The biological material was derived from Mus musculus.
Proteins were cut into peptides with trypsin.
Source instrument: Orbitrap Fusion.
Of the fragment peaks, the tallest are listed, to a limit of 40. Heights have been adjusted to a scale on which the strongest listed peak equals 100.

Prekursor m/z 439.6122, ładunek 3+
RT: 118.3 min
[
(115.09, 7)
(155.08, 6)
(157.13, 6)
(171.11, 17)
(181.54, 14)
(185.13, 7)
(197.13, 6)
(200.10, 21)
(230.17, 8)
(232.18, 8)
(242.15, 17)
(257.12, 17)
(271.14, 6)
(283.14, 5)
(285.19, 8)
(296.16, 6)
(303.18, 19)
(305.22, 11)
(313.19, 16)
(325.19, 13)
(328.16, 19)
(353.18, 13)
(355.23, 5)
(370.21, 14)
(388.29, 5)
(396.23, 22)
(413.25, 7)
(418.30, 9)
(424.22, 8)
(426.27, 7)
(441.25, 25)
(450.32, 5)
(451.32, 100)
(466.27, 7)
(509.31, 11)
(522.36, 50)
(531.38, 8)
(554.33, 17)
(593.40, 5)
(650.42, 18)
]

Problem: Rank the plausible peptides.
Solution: LGAQALLGAAK[TMTpro] (99%)

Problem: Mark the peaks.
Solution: 157.13 AL-CO internal | 171.11 b2 | 185.13 AL internal | 200.10 AQ internal | 242.15 b3 | 257.12 GAQ internal | 271.14 AQA internal | 305.22 intact tag | 313.19 QAL internal | 328.16 GAQA internal | 353.18 b4-NH3 | 355.23 ALLG internal | 370.21 b4 | 413.25 a5 | 424.22 b5-NH3 | 426.27 QALL internal | 441.25 b5 | 451.32 y1 | 522.36 y2 | 554.33 b6 | 593.40 y3 | 650.42 y4

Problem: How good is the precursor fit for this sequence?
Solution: The theoretical value, m/z 439.6122, yields a relative error of 0.0 ppm.

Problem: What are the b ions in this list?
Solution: b2, b3, b4, b5 and b6.

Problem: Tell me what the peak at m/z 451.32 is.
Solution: m/z 451.32: y1, the last residue (K), charge 1+.

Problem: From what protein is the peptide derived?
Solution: Pyrroline-5-carboxylate reductase 1, mitochondrial (Pycr1, Q922W5), residues 205 to 215; it is shared, with other genes numbering 1.